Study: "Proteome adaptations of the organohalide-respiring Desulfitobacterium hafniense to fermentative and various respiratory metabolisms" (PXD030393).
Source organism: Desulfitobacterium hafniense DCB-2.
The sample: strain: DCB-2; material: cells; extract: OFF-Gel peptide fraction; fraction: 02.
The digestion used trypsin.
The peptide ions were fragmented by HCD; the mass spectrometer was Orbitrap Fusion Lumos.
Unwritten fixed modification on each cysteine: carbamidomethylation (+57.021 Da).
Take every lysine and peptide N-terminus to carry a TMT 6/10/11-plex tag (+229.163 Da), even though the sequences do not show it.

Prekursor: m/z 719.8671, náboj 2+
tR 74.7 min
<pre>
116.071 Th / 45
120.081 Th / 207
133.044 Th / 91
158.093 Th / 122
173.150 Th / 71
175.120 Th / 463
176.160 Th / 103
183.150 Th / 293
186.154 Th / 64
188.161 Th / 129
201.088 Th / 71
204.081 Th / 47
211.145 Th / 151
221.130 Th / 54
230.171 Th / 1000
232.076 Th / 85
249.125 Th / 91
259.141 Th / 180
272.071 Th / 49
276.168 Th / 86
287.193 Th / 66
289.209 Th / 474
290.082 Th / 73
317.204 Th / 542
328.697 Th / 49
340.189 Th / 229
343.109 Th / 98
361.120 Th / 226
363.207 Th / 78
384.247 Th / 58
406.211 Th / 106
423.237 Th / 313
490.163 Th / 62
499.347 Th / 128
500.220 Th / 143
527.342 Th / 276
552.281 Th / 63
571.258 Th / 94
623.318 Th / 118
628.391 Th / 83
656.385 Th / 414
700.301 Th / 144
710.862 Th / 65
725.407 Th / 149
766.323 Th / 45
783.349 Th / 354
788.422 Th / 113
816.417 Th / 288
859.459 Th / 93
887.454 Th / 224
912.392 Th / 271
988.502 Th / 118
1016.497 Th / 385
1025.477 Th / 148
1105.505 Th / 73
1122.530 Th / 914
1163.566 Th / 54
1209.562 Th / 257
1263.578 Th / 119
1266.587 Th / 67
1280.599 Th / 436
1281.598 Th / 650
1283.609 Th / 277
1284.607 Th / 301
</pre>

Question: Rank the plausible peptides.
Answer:
1. SPIECAEFTR - very strong, 99%

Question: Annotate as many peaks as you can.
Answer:
120.081,immonium F
133.044,immonium C(cam)
158.093,y1-NH3
175.120,y1
183.150,int(PI-CO)
201.088,int(AE)
204.081,int(CA-CO)
211.145,int(PI)
221.130,int(FT-CO)
230.171,whole tag
232.076,int(CA)
249.125,int(FT)
259.141,y2-NH3
272.071,int(EC-H2O)
276.168,y2
289.209,a1
290.082,int(EC)
317.204,b1
340.189,int(PIE)
343.109,int(ECA-H2O)
361.120,int(ECA)
406.211,y3-NH3
423.237,y3
490.163,int(ECAE)
499.347,a3
500.220,int(PIEC)
527.342,b3
552.281,y4
571.258,int(PIECA)
623.318,y5
628.391,a4
656.385,b4
700.301,int(PIECAE)
710.862,p-H2O^2
766.323,y6-NH3
783.349,y6
788.422,a5
816.417,b5
859.459,a6
887.454,b6
912.392,y7
988.502,a7
1016.497,b7
1025.477,y8
1105.505,y9-NH3
1122.530,y9
1163.566,b8

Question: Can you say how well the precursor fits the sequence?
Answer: The m/z should be 719.8635 in theory, so the error is +5.0 ppm.

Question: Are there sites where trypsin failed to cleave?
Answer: Count: 0.

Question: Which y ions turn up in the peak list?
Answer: y1, y2, y3, y4, y5, y6, y7, y8 and y9.